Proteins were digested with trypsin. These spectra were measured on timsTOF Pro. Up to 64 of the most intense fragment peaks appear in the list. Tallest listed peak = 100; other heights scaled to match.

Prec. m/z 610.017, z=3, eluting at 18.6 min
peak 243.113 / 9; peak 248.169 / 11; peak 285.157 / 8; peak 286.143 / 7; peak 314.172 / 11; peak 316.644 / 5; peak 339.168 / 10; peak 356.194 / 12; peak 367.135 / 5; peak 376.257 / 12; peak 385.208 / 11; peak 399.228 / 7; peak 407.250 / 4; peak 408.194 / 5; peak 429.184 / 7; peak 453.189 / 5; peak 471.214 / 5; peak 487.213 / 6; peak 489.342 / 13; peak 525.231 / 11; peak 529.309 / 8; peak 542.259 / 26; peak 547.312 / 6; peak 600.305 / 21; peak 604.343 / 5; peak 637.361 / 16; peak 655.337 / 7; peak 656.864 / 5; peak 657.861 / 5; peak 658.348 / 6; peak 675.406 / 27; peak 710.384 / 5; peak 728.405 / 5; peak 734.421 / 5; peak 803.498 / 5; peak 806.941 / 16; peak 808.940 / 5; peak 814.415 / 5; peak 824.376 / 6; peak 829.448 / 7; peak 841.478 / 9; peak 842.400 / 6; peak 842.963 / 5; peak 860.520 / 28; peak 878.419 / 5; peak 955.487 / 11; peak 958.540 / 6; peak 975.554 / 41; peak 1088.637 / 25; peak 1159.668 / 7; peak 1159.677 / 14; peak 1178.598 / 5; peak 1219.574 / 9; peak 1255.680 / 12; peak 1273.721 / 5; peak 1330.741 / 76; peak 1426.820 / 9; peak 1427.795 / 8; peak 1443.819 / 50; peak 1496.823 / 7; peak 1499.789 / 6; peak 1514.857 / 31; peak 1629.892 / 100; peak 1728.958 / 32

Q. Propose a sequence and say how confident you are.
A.
1. VVDALGNAIDGKGEIKTK, 99%

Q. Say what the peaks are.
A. 376.257 y3+ +KTK, 489.342 y4+ +I, 675.406 y6+ +GE, 803.498 y7+ +K, 860.520 y8+ +G, 975.554 y9+ +D, 1088.637 y10+ +I, 1159.668 y11+ +A, 1273.721 y12+ +N, 637.361 y12++, 1330.741 y13+ +G, 1443.819 y14+ +L, 1514.857 y15+ +A, 1629.892 y16+ +D, 1728.958 y17+ +V, 314.172 b3+ +VVD, 385.208 b4+ +A, 656.864 y13-H2O++, 806.941 y16-NH3++, 604.343 prec-NH3+++, 285.157 internal-LGN, 286.143 internal-VDA, 356.194 internal-ALGN, 399.228 internal-VDAL

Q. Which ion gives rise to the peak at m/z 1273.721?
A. That's y12+ at m/z 1273.721, in other words the last 12 residues (NAIDGKGEIKTK), charge 1+.

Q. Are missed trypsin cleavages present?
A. Uncut after K12 and K16; total 2.

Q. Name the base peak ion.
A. For m/z 1629.892, the assignment is y16+: the last 16 residues (DALGNAIDGKGEIKTK), charge 1+.

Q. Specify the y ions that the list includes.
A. y3, y4, y6, y7, y8, y9, y10, y11, y12, y13, y14, y15, y16 and y17.